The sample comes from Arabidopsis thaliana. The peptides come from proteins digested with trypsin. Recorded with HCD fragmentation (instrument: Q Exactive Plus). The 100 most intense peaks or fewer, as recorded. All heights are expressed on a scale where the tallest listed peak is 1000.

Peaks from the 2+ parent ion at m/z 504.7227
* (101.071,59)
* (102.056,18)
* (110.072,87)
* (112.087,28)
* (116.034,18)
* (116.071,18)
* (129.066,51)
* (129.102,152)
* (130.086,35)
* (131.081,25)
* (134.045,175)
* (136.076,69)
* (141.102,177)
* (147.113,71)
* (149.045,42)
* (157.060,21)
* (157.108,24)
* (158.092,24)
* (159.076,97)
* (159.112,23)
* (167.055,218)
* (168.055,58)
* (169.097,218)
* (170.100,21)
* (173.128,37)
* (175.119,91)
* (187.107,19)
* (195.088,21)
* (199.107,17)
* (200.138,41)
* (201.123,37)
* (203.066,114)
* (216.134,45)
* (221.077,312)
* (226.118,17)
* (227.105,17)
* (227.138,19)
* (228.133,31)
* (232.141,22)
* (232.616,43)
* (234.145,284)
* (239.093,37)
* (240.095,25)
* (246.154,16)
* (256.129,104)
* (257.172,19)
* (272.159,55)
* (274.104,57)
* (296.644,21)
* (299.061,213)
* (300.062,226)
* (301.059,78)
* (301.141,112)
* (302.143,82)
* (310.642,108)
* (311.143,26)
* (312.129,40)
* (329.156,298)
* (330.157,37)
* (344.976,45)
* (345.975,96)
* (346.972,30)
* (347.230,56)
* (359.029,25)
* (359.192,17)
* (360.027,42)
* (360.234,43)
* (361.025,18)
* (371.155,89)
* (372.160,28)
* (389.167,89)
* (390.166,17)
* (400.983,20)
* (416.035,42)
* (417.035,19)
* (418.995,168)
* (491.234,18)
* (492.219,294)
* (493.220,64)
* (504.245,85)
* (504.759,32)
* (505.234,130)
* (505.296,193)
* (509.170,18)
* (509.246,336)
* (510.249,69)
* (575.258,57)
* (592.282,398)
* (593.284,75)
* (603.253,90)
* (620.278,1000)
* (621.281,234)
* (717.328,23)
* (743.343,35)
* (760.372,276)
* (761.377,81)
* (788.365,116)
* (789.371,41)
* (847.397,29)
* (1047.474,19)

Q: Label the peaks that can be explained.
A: 134.045 y1, 221.077 y2, 389.167 y4, 329.156 b3, 492.219 b4, 620.278 b5, 310.642 b5²⁺, 717.328 b6, 788.365 b7, 116.034 y1-H2O, 203.066 y2-H2O, 274.104 y3-H2O, 371.155 y4-H2O, 312.129 b3-NH3, 603.253 b5-NH3, 592.282 a5, 760.372 a7, 256.129 int. PAS, 101.071 immonium Q, 112.087 immonium R-NH3, 136.076 immonium Y, 311.143 b5²⁺+i, 330.157 b3+i, 372.160 y4-H2O+i, 390.166 y4+i, 493.220 b4+i, 593.284 a5+i, 621.281 b5+i, 761.377 a7+i, 789.371 b7+i

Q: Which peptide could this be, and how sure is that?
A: RGDYQPASD
Posterior probability: 99%